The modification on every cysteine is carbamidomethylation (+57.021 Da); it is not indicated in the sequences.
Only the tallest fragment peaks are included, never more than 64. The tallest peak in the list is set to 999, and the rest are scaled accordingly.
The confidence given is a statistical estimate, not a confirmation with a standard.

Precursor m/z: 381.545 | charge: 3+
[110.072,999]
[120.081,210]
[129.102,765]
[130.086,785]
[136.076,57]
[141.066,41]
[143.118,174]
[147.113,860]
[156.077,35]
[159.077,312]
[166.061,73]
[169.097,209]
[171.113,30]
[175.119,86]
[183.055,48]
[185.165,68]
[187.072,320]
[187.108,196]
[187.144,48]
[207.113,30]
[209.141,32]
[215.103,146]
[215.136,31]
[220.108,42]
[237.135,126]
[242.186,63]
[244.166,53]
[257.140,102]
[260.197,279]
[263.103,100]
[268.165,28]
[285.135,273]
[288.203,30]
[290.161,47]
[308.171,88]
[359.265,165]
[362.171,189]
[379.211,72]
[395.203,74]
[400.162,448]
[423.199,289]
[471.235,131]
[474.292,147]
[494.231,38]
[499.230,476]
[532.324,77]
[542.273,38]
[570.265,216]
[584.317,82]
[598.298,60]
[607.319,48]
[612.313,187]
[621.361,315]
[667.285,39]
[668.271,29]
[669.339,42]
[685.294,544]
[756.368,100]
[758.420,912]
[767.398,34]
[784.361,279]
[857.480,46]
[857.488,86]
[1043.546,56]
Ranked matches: {"VDAVHFDVLK": "99%"}
Theoretical neutral mass: 1141.6132 Da
Bonds covered: 9 of 9
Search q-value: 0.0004
Precursor neutral mass: 1141.613 Da
Residues whose order the peaks leave open: none
Peak annotations:
- y1, 147.113
- y2, 260.197
- y3, 359.265
- y4, 474.292
- y5, 621.361
- y6, 758.420
- y7, 857.488
- y9, 1043.546
- b2, 215.103
- b6, 669.339
- b7, 784.361
- y1-H2O, 129.102
- y1-NH3, 130.086
- y2-H2O, 242.186
- a2, 187.108
- a7, 756.368
- AV-CO internal, 143.118
- DA-CO internal, 159.077
- AV internal, 171.113
- DA internal, 187.072
- VH-CO internal, 209.141
- VH internal, 237.135
- HF-CO internal, 257.140
- FD internal, 263.103
- HF internal, 285.135
- AVH internal, 308.171
- FDV internal, 362.171
- HFD internal, 400.162
- DAVH internal, 423.199
- VHFD internal, 499.230
- imm(H), 110.072
- imm(F), 120.081

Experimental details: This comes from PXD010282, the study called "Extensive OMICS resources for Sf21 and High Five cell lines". Species listed for the study: Spodoptera frugiperda and Trichoplusia ni. Sample conditions: strain: Sf21; material: cells; extract: tryptic peptides, high pH reversed-phase prefractionated; method: MaxQuant Andromeda peak list, HCD FTMS. Digestion of the proteins employed trypsin. Peaks come from MaxQuant's processed lists, in which most multiply charged fragments are given as 1+.